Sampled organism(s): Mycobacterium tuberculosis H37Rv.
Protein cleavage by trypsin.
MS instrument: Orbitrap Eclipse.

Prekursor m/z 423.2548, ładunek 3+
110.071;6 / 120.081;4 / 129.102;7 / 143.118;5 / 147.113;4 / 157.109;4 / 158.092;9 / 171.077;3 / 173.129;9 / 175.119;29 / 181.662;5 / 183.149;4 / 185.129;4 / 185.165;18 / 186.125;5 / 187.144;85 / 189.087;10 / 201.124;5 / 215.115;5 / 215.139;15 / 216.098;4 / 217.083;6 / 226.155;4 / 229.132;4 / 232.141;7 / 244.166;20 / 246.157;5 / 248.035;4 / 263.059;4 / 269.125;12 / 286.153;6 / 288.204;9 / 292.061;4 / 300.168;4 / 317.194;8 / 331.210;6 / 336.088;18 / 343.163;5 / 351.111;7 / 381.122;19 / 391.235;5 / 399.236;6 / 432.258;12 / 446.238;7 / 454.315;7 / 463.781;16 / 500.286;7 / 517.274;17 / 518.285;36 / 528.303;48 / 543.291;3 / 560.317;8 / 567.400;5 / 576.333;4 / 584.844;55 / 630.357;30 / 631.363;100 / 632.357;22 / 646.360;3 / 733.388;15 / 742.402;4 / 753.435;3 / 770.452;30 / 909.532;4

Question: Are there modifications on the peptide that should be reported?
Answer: Modifications to report: none.

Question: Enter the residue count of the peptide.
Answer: Residues: 11.

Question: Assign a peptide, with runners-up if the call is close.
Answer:
  VLERPIQTVGR (confidence 99%)

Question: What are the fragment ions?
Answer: y1 at 175.12, y2 at 232.14, y3 at 331.21, y4 at 432.26, y5 at 560.32, y7 at 770.45, y8^2+ at 463.78, y9^2+ at 528.30, y10^2+ at 584.84, y1-18 at 157.11, y1-17 at 158.09, y2-17 at 215.12, y5-17 at 543.29, y8-17 at 909.53, y10-17^2+ at 576.33, a2 at 185.17, internal LER at 399.24

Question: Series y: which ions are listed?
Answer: y1, y2, y3, y4, y5, y7, y8, y9 and y10.